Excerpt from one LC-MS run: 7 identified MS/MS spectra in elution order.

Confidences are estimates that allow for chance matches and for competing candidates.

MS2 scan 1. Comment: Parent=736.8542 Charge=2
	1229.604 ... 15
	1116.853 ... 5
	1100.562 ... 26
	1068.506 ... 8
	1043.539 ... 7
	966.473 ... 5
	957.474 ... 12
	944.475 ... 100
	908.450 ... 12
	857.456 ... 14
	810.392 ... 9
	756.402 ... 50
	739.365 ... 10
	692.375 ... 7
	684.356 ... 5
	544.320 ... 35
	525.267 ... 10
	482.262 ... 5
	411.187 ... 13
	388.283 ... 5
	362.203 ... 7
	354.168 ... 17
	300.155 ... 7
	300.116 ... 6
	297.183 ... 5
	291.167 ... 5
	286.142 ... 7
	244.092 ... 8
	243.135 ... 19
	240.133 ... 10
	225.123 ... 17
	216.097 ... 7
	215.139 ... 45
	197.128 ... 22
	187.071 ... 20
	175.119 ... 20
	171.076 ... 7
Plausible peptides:
#1 QSTAQFADVYAGSK, 90%
Matched peaks: 216.097: b2, 291.167: y3, 300.116: b3-NH3, 362.203: y4, 525.267: y5, 739.365: y7, 810.392: y8, 957.474: y9, 1068.506: y10-NH3

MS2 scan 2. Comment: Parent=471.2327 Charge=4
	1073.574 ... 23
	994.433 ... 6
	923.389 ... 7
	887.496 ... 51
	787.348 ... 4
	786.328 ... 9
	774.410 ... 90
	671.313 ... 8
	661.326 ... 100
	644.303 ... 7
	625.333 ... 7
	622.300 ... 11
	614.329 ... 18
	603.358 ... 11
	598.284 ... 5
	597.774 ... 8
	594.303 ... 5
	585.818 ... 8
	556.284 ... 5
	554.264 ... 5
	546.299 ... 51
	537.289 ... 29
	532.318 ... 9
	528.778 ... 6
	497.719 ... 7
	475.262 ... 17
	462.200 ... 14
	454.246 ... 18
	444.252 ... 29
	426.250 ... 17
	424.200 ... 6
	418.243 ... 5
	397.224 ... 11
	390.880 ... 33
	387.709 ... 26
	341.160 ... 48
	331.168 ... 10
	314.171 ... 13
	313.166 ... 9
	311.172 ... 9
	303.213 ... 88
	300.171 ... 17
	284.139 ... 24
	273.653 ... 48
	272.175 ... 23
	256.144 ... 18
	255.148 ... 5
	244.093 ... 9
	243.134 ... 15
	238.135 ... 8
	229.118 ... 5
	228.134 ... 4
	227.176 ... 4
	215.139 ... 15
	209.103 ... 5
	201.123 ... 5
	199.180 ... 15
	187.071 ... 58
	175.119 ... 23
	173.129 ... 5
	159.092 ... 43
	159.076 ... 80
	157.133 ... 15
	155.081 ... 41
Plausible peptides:
#1 IEAINFSLAHDDGQSHK, 90%
Matched peaks: 215.139: a2, 243.134: b2, 314.171: b3, 462.200: y8++, 497.719: y9++, 554.264: y10++, 556.284: y5, 597.774: y11++, 671.313: y6, 786.328: y7, 923.389: y8, 994.433: y9
Probably co-isolated: GEGPWLIDAGDKR (3+), giving 175.119: y1, 187.071: b2, 244.093: b3, 303.213: y2, 418.243: y3, 475.262: y4, 546.299: y5, 661.326: y6, 774.410: y7, 887.496: y8, 1073.574: y9

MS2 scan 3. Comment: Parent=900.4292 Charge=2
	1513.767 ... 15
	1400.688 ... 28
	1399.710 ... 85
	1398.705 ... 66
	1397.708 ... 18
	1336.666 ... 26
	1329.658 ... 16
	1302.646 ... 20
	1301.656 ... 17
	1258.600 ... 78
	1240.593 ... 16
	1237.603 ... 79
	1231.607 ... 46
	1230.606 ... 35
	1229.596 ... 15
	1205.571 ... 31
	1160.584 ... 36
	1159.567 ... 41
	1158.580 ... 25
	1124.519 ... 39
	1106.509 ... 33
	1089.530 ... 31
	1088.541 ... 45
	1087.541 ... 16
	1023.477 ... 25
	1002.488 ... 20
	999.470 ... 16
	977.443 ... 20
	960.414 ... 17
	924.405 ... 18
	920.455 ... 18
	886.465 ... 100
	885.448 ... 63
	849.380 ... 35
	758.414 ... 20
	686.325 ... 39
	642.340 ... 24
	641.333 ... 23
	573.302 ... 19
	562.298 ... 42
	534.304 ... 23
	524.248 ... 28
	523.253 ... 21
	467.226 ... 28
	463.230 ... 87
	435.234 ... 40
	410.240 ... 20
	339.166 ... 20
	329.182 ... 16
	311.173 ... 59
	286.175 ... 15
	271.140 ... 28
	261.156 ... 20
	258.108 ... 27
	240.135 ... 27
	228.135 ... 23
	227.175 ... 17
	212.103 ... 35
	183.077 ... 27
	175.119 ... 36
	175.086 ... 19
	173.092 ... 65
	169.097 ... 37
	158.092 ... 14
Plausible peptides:
#1 EAGVNAPALQYYFDNK, 90%
Matched peaks: 173.092: a2, 183.077: b2-H2O, 228.135: internal AGV, 240.135: internal APA, 258.108: b3, 261.156: y2, 271.140: internal GVN, 339.166: b4-H2O, 410.240: internal PALQ, 523.253: y4, 524.248: b6-H2O, 573.302: internal PALQY, 686.325: y5, 849.380: y6, 960.414: y7-NH3, 977.443: y7, 1240.593: y10-H2O, 1258.600: y10, 1329.658: y11

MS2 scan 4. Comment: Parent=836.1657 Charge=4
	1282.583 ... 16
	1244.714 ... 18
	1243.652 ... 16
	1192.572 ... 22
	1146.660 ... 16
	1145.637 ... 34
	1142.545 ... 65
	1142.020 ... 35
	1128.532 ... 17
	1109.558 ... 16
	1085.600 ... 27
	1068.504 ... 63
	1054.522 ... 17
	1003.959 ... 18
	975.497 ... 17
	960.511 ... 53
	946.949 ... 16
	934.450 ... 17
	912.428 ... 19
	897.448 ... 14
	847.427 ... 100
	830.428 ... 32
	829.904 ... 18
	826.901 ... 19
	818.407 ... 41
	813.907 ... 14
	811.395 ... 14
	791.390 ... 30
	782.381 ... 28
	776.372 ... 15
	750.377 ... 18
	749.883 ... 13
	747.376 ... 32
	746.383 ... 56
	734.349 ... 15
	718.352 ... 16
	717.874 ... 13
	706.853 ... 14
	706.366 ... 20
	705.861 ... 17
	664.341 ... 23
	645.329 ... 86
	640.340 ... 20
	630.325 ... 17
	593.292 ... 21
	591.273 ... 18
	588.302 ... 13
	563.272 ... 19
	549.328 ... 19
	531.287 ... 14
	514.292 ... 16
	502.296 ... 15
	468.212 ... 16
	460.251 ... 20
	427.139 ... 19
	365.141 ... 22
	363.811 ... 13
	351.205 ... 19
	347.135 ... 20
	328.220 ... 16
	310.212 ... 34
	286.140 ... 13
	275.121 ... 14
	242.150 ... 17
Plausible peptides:
#1 AEGIEVLDHTQASHVAYAGGEFVLTTGQGEVR, 90%
Matched peaks: 286.140: y5-NH3++, 460.251: y4, 588.302: y5, 645.329: y6, 664.341: y19+++, 746.383: y7, 818.407: y31++++, 829.904: b16++, 847.427: y8, 946.949: b18++, 960.511: y9, 1068.504: b21++, 1142.020: b22++

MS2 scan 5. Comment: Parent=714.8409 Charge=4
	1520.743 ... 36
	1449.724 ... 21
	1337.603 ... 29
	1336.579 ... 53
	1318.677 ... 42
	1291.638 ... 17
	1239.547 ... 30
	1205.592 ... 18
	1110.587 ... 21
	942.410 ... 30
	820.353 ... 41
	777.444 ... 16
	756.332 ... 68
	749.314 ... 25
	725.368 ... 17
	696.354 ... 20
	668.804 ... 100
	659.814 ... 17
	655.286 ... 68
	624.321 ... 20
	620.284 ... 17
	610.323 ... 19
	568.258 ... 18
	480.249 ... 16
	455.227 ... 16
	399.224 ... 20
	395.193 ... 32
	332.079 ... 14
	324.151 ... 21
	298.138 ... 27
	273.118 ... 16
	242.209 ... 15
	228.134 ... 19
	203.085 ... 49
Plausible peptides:
#1 AMLEESVRPGLEHAPPEAWTSFMDR, 90%
Matched peaks: 203.085: b2, 273.118: y2-NH3, 298.138: internal PEA, 395.193: internal APPE, 568.258: y4, 620.284: y10++, 655.286: y5, 668.804: y11++, 725.368: b13++, 756.332: y6, 942.410: y7, 1239.547: y10, 1336.579: y11, 1449.724: b13, 1520.743: b14

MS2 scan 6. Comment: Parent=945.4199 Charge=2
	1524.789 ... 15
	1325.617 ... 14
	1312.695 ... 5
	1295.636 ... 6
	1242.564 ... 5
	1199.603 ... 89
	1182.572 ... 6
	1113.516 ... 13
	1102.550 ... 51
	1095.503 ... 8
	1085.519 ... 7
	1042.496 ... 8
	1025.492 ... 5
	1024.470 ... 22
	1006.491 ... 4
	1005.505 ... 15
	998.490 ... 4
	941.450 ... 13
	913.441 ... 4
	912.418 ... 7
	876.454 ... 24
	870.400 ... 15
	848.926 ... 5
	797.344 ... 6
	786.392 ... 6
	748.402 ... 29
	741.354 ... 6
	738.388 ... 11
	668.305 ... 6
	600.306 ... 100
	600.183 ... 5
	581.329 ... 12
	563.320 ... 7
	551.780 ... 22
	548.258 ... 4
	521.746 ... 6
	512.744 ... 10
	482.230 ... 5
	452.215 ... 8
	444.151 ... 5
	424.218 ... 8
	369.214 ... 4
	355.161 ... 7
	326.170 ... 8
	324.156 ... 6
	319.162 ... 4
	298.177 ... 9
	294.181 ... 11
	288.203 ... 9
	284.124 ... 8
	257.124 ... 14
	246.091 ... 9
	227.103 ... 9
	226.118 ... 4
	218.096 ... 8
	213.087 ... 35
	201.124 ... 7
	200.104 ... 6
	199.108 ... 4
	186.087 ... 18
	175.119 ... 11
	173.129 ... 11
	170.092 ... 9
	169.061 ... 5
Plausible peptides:
#1 GQAYSTDAWLEWYGDK, 90%
Matched peaks: 169.061: b2-NH3, 186.087: b2, 257.124: b3, 319.162: y3, 482.230: y4, 668.305: y5, 797.344: y6

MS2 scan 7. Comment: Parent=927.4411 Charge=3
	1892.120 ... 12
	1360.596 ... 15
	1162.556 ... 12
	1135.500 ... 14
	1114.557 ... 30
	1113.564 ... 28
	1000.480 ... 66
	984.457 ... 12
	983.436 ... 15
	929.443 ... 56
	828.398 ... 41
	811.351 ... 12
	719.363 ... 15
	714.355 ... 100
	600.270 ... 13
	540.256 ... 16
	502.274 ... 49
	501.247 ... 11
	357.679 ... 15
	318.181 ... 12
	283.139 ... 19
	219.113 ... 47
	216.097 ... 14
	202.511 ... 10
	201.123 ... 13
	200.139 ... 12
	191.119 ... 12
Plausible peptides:
#1 FAVSQWVDAM(ox)SPANFLATNPDAQQR, 90%
Matched peaks: 191.119: a2, 216.097: internal SQ, 219.113: b2, 283.139: internal PAN, 318.181: b3, 357.679: y6++, 501.247: internal VSQW, 502.274: y4, 600.270: y5-NH3, 714.355: y6, 828.398: y7, 929.443: y8, 1000.480: y9, 1113.564: y10

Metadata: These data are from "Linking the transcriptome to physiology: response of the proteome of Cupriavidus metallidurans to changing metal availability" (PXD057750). The sample was prepared from Cupriavidus metallidurans CH34. Conditions of this sample: medium: Tris-buffered mineral salt medium with sodium gluconate. The enzyme used for digestion was trypsin. Spectra were recorded on Orbitrap Exploris 480 using HCD fragmentation.